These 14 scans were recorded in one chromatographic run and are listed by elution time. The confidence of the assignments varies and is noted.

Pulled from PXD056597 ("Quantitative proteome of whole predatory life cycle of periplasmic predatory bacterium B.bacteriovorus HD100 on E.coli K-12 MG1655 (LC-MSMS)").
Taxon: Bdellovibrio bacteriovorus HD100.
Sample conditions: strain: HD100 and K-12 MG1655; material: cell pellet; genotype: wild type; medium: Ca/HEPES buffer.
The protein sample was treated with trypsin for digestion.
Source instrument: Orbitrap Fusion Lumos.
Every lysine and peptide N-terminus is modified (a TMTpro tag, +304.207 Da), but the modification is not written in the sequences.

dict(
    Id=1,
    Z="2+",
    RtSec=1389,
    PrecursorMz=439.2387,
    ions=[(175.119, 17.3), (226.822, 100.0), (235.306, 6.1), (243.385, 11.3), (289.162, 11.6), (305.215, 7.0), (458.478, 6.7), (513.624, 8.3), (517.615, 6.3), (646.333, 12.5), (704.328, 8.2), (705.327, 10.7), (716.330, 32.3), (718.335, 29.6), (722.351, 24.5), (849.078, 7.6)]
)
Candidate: unidentified

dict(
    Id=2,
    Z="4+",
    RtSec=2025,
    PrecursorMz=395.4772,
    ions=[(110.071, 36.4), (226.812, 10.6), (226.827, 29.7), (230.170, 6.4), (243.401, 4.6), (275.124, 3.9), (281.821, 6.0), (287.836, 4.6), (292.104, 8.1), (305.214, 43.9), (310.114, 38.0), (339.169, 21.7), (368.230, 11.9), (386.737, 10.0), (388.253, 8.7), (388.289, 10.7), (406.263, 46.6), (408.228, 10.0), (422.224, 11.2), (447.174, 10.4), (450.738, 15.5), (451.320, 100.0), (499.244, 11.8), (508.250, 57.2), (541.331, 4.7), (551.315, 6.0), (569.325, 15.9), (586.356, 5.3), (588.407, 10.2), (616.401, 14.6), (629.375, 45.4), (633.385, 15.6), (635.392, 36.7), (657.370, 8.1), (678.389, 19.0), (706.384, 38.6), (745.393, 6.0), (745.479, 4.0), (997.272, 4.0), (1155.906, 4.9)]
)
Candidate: TYHHGDLK, probability 95%
Monoisotopic mass: 1577.8811 Da; Source protein: Putative TetR-family transcriptional regulator (Bd3718, Q6MH43); Species: Bdellovibrio bacteriovorus
Explained peaks: 451.320 [y1], 406.263 [b1], 569.325 [b2], 706.384 [b3], 422.224 [b4(2+)], 281.821 [b4(3+)], 450.738 [b5(2+)], 508.250 [b6(2+)], 339.169 [b6(3+)], 551.315 [b2-18], 499.244 [b6-18(2+)], 541.331 [a2], 678.389 [a3], 275.124 [internal HH], 310.114 [internal HGD], 447.174 [internal HHGD], 110.071 [imm H], 305.214 [tag ion]

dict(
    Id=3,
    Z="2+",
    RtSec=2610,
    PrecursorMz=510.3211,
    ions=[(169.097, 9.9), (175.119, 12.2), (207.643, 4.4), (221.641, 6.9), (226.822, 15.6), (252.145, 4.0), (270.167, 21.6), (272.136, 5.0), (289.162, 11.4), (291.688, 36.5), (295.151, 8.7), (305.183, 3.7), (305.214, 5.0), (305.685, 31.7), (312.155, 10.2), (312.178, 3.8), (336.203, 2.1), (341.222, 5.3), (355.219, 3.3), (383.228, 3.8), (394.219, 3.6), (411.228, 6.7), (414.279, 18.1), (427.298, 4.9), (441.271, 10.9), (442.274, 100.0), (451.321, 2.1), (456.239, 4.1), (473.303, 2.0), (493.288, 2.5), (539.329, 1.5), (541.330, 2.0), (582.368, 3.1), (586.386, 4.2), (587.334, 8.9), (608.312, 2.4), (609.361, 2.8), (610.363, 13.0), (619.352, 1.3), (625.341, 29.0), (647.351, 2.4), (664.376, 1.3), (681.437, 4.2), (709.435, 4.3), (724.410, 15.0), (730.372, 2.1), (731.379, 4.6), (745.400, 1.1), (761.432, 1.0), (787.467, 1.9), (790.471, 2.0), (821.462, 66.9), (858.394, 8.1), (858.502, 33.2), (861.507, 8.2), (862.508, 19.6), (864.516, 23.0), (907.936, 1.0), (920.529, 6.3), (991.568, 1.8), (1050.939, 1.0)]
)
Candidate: no confident match
Several fragments fit a peptide of similar m/z: HPAVPVDVVHR, 3+, precursor 510.63. Ions: 175.119 [y1], 312.178 [y2], 539.329 [b2], 610.363 [b3], 625.341 [y5], 709.435 [b4], 724.410 [y6], 821.462 [y7], 920.529 [y8], 991.568 [y9]

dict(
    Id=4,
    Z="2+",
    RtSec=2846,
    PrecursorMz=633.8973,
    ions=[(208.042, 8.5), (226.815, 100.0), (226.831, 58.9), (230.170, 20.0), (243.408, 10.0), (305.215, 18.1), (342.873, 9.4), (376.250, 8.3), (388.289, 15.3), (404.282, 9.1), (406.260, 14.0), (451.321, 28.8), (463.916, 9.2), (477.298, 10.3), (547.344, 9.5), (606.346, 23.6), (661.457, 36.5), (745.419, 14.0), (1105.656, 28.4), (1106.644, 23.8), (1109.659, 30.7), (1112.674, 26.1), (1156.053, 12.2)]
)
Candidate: unknown

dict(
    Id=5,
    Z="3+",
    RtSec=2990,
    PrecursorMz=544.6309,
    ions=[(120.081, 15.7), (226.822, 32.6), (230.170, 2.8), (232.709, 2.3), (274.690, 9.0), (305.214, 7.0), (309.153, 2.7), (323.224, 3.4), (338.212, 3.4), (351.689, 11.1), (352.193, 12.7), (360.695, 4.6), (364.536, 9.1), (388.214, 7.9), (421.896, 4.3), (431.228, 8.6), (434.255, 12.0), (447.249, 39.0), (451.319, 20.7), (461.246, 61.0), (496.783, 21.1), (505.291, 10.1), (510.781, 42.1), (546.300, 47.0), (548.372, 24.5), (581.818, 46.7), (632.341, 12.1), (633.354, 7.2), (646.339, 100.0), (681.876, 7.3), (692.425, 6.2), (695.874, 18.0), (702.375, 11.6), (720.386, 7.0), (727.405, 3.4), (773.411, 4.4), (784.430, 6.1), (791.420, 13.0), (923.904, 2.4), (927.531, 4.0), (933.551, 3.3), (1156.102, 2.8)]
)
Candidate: unknown

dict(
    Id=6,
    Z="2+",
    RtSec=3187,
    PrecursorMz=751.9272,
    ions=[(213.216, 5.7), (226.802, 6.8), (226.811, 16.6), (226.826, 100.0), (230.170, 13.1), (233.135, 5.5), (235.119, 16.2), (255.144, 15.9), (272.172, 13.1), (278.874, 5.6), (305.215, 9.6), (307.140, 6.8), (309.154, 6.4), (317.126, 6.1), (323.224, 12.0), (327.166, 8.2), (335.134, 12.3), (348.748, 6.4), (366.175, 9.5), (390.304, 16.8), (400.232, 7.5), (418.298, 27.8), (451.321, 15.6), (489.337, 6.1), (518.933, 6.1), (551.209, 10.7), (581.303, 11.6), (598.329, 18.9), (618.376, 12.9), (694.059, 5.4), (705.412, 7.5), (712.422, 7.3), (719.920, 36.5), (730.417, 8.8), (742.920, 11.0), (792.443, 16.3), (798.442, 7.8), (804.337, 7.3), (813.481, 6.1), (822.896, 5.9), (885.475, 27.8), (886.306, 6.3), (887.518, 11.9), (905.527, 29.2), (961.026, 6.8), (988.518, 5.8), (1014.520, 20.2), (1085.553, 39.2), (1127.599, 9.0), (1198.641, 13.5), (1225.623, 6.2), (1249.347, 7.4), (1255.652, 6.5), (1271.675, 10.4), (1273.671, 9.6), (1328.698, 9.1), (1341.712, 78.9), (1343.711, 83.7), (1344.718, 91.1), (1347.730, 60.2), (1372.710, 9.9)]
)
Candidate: LAESSLPTQPR, probability 99%
Monoisotopic mass: 1501.8425 Da; Source protein: Soluble lytic murein transglycosylase (Bd2711, Q6MJQ8); Species: Bdellovibrio bacteriovorus
Explained peaks: 272.172 [y2], 400.232 [y3], 598.329 [y5], 798.442 [y7], 885.475 [y8], 1014.520 [y9], 1085.553 [y10], 418.298 [b1], 489.337 [b2], 618.376 [b3], 705.412 [b4], 792.443 [b5], 905.527 [b6], 255.144 [y2-17], 581.303 [y5-17], 887.518 [b6-18], 390.304 [a1], 742.920 [p-18(2+)], 309.154 [internal PTQ-18], 327.166 [internal PTQ], 305.215 [tag ion]

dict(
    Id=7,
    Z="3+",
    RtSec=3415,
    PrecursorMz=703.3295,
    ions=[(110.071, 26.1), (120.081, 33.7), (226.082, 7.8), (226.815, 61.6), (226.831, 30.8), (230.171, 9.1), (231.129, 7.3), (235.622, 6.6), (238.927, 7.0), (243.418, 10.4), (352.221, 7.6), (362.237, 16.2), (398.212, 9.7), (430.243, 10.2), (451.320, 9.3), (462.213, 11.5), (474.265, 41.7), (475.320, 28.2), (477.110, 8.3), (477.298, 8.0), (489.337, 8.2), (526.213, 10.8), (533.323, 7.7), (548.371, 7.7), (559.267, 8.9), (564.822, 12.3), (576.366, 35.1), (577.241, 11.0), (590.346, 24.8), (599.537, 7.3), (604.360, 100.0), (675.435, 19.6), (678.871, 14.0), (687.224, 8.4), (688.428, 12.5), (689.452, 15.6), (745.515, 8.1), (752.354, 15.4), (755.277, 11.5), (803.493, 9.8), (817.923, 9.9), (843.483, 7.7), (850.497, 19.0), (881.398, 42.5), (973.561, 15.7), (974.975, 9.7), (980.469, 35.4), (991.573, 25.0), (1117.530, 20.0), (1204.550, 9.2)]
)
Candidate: GIEVFSSSNQNDGM[Oxidation]M[Oxidation]R, probability 90%
Monoisotopic mass: 2106.9635 Da; Source protein: Lipoprotein (Bd2032, Q6MLH8); Species: Bdellovibrio bacteriovorus
Explained peaks: 526.213 [y4], 755.277 [y6], 362.237 [b1], 475.320 [b2], 604.360 [b3], 850.497 [b5], 462.213 [y4-64], 577.241 [y5-64], 576.366 [a3], 120.081 [imm F]
Apparently also in the isolation window: GITINTSHVEYDTPTR, 3+, precursor 703.37. Ions: 474.265 [y4], 689.452 [b4], 752.354 [y6], 803.493 [b5], 881.398 [y7], 980.469 [y8], 991.573 [b7], 1117.530 [y9], 1204.550 [y10]

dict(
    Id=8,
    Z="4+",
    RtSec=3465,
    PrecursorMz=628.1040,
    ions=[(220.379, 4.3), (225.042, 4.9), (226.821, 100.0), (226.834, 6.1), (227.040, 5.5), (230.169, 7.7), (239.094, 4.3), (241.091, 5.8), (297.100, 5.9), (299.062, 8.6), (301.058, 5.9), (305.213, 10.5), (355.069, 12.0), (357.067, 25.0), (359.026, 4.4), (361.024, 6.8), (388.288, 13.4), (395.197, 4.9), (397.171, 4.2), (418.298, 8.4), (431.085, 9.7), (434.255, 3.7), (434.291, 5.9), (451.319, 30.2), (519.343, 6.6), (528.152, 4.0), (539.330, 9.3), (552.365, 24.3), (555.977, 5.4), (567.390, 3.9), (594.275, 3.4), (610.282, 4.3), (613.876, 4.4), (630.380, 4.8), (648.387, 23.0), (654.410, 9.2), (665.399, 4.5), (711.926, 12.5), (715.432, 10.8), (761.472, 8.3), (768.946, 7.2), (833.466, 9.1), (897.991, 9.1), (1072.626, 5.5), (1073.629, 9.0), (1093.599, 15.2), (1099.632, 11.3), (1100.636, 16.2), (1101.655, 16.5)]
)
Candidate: ITEINKDNEEYTK, probability 99%
Monoisotopic mass: 2508.3893 Da; Source protein: Flagellar protein FlgN (B9G79_15680, A0A1Z3NBP8); Species: Bdellovibrio bacteriovorus
Explained peaks: 451.319 [y1], 552.365 [y2], 715.432 [y3], 418.298 [b1], 519.343 [b2], 648.387 [b3], 761.472 [b4], 654.410 [b6(2+)], 711.926 [b7(2+)], 768.946 [b8(2+)], 833.466 [b9(2+)], 897.991 [b10(2+)], 434.291 [y1-17], 630.380 [b3-18], 305.213 [tag ion]

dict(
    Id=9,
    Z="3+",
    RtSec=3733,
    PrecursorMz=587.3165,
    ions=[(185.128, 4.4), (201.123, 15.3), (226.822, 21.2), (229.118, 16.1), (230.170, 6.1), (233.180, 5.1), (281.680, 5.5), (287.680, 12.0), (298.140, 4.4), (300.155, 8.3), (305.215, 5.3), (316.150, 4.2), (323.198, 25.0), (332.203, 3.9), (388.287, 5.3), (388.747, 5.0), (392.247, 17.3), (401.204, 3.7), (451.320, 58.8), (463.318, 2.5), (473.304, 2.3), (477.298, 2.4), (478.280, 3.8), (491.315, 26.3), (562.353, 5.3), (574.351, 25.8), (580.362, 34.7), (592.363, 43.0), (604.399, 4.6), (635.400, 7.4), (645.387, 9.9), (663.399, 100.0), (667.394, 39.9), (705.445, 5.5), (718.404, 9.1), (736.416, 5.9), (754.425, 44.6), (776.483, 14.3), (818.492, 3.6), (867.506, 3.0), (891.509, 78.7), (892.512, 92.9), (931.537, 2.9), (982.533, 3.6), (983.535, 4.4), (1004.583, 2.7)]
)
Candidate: none found
Several fragments fit a peptide of similar m/z: SVTAIDISSEK, 3+, precursor 586.68. Ions: 451.320 [y1], 491.315 [b2], 580.362 [y2], 592.363 [b3], 663.399 [b4], 667.394 [y3], 754.425 [y4], 776.483 [b5], 867.506 [y5], 891.509 [b6], 982.533 [y6]

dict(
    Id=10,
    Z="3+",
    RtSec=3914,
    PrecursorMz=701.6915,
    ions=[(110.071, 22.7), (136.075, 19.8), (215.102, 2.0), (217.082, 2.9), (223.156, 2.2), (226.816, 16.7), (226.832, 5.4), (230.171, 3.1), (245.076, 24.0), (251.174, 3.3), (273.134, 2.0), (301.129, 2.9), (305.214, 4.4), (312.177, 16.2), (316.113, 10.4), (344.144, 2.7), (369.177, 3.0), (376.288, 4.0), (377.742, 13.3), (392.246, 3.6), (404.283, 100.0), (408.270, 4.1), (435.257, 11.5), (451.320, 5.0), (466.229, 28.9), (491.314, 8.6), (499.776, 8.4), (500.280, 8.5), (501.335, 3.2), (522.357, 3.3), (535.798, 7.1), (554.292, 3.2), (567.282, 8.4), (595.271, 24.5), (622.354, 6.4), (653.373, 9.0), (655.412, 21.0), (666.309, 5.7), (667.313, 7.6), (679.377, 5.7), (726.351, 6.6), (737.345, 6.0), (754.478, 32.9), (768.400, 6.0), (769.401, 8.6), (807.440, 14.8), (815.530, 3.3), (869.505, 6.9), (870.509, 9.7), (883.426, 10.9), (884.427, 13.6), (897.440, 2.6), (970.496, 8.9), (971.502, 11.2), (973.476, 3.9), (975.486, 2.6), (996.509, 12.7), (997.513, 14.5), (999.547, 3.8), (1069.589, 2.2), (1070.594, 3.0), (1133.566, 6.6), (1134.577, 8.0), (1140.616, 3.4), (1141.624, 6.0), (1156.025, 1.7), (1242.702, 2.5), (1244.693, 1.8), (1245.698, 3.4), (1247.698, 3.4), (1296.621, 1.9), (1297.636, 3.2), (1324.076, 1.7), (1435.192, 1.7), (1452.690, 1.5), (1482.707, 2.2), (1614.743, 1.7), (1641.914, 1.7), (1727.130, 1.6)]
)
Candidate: SVMGQYHLDDVLEHR, probability 99%
Monoisotopic mass: 2102.0540 Da; Source protein: Band 7 protein (Bd2304, Q6MKS9); Species: Bdellovibrio bacteriovorus
Explained peaks: 312.177 [y2], 653.373 [y5], 768.400 [y6], 883.426 [y7], 996.509 [y8], 1133.566 [y9], 567.282 [y9(2+)], 1296.621 [y10], 392.246 [b1], 491.314 [b2], 622.354 [b3], 679.377 [b4], 807.440 [b5], 970.496 [b6], 344.144 [internal LDD], 110.071 [imm H], 136.075 [imm Y], 305.214 [tag ion], 997.513 [y8 isotope], 1134.577 [y9 isotope]

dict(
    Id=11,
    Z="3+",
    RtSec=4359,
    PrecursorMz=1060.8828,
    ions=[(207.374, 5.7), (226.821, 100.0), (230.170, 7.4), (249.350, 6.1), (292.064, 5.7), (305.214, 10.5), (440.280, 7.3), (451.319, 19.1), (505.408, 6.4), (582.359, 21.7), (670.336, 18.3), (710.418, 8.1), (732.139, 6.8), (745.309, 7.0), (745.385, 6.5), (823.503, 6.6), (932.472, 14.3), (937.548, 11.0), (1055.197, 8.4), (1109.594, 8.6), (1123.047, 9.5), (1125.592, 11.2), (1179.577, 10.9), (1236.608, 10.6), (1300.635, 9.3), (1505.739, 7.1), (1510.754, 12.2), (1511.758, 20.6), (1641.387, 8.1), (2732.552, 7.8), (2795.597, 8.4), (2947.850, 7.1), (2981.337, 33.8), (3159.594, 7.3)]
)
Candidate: YSDYVTNSKEEFGDNLQMK, probability 90%
Monoisotopic mass: 3179.6267 Da; Source protein: Hypthetical protein (Bd2100, Q6MLB4); Species: Bdellovibrio bacteriovorus
Explained peaks: 451.319 [y1], 582.359 [y2], 710.418 [y3], 823.503 [y4], 937.548 [y5], 1109.594 [y7], 670.336 [b3], 932.472 [b5], 1179.577 [b15(2+)], 440.280 [a1], 1055.197 [p-17(3+)], 305.214 [tag ion]

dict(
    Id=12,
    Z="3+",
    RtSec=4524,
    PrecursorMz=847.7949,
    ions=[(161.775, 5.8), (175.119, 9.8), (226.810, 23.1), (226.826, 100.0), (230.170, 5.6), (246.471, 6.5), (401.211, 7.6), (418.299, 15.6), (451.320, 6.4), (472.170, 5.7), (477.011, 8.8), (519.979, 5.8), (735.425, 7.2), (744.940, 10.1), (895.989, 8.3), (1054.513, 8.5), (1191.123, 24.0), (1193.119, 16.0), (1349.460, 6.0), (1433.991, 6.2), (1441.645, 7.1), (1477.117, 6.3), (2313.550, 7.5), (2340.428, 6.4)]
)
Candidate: no peptide assigned

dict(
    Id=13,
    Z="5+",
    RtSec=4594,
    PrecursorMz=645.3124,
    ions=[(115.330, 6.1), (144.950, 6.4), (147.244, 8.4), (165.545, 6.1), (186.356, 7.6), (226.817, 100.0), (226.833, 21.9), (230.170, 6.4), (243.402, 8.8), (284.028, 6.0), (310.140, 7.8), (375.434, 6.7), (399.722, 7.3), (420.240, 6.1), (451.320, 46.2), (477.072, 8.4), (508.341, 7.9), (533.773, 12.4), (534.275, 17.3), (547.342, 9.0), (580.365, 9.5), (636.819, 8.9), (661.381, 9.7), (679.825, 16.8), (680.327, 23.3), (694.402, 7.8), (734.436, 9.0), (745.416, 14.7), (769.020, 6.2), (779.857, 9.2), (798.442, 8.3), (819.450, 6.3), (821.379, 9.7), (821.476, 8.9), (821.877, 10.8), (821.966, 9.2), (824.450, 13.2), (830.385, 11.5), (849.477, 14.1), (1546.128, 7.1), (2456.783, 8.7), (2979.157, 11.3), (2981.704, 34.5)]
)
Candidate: DAGIHHMYEM[Oxidation]STLIDDTMFNEK, probability 45%; DAGIHHMYEMSTLIDDTM[Oxidation]FNEK, probability 40%
The peaks do not settle the modification site.
Source protein: Citrate synthase (citZ, Q6MQB4); Species: Bdellovibrio bacteriovorus
Explained peaks for the leading candidate: 451.320 [y1], 580.365 [y2], 694.402 [y3], 420.240 [b1], 661.381 [b4], 798.442 [b5], 399.722 [b5(2+)], 533.773 [b7(2+)], 679.825 [b9(2+)], 824.450 [y4-17], 680.327 [b9(2+) isotope]

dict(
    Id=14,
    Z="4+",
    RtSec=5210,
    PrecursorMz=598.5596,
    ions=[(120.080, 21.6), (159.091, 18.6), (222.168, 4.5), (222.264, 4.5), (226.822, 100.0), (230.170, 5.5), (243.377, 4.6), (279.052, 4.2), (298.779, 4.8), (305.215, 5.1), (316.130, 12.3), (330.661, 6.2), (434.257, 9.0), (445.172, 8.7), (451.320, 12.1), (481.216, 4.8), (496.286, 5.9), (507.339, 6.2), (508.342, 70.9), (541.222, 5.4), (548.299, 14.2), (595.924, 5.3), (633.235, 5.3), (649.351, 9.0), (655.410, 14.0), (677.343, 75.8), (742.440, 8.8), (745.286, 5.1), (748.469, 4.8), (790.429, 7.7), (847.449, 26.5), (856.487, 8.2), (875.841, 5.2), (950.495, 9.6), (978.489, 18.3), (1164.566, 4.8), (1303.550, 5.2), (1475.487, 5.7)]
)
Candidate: ENELGMWEELNSFGK, probability 99%
Monoisotopic mass: 2390.2073 Da; Source protein: Uncharacterized protein (Bd2672, Q6MJU6); Species: Bdellovibrio bacteriovorus
Explained peaks: 451.320 [y1], 508.342 [y2], 655.410 [y3], 742.440 [y4], 856.487 [y5], 434.257 [b1], 548.299 [b2], 677.343 [b3], 790.429 [b4], 847.449 [b5], 978.489 [b6], 1164.566 [b7], 649.351 [a3], 950.495 [a6], 316.130 [internal WE], 445.172 [internal WEE], 120.080 [imm F], 159.091 [imm W], 305.215 [tag ion]